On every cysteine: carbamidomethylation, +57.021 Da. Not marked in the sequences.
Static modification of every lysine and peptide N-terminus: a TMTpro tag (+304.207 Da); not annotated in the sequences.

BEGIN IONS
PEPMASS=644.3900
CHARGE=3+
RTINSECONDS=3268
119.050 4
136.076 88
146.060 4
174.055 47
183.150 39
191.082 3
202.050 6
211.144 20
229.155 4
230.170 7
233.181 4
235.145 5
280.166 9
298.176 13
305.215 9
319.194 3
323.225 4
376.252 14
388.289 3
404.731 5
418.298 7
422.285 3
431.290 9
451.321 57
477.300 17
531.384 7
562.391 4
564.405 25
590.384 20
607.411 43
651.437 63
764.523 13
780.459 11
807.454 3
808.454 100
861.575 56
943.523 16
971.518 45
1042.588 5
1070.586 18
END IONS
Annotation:
  451.321 y1
  564.405 y2
  651.437 y3
  764.523 y4
  861.575 y5
  431.290 y5(2+)
  376.252 b1
  477.300 b2
  590.384 b3
  808.454 b4
  971.518 b5
  1070.586 b6
  422.285 y5-H2O(2+)
  562.391 a3
  780.459 a4
  943.523 a5
  1042.588 a6
  183.150 internal PL-CO
  211.144 internal PL
  280.166 internal PLS-H2O
  298.176 internal PLS
  136.076 imm Y
  305.215 tag ion
Best candidate: ATLW[Dioxidation]YVPLSLK [probable]
Molecular formula: C80[13C]14H149N15[15N]4O23
Monoisotopic mass: 1930.1425 Da
Precursor mass error: +2.9 ppm
Matched intensity: 80%
Protein match: Cytosolic acyl coenzyme A thioester hydrolase (ACOT7, O00154)
Order not fixed by the main ion series: none

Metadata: Sample origin: Homo sapiens. Experimental condition: material: cells; health: childhood B cell precursor acute lymphoblastic leukemia; extract: soluble protein after heat treatment; fraction: 56. Protease: trypsin. Instrument = Q Exactive HF; fragmentation = HCD.